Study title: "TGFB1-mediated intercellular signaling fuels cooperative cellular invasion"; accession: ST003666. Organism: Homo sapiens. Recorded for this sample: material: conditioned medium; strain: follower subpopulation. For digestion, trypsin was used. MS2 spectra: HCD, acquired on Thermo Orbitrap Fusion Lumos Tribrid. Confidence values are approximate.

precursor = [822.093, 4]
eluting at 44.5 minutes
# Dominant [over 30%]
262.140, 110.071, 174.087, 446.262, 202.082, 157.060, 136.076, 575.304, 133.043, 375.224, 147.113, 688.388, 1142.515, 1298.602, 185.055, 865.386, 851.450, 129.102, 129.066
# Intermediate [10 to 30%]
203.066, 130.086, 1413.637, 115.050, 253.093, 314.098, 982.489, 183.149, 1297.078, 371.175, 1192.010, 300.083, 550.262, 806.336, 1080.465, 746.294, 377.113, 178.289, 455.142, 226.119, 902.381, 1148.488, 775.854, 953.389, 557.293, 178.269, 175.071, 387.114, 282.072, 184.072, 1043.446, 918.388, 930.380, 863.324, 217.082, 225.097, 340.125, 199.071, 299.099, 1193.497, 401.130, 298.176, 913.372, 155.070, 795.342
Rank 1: NSDSEC[+57.0215]PLSHDGYC[+57.0215]LHDGVC[+57.0215]MYIEALDK
Chance of being right: 0.99
Modified residues: carbamidomethylation on C6, carbamidomethylation on C14 and carbamidomethylation on C20
Elemental formula: C136H205N37O50S4
Bonds covered: 17 of 27
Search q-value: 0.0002
From protein: Pro-epidermal growth factor (EGF, P01133)
Residues: 971-998
Taxon: Homo sapiens
Observed mass: 3284.343 Da
Order not fixed by the main ion series: N1-S2, D3-E5, P7-L8, H10-L15, G18-V19
Marked peaks: {"y1": 147.113, "y2": 262.140, "y3": 375.224, "y4": 446.262, "y5": 575.304, "y6": 688.388, "y7": 851.450, "y8": 982.489, "y9": 1142.515, "y11": 1298.602, "y12": 1413.637, "y13++": 775.854, "y19++": 1148.488, "y20++": 1192.010, "y22++": 1297.078, "y23+++": 918.388, "b2": 202.082, "y1-H2O": 129.102, "y1-NH3": 130.086, "y5-H2O": 557.293, "b2-H2O": 184.072, "b2-NH3": 185.055, "b3-H2O": 299.099, "b3-NH3": 300.083, "b4-NH3": 387.114, "a2": 174.087, "internal-SD-CO": 175.071, "internal-SE-H2O": 199.071, "internal-SD": 203.066, "internal-SE": 217.082, "internal-SH": 225.097, "internal-HD": 253.093, "internal-PLS": 298.176, "internal-SHD": 340.125, "internal-C[+57.0215]PL": 371.175, "internal-SEC[+57.0215]": 377.113, "internal-C[+57.0215]MY": 455.142, "internal-PLSHD": 550.262, "H immonium": 110.071, "C(cam) immonium": 133.043, "Y immonium": 136.076}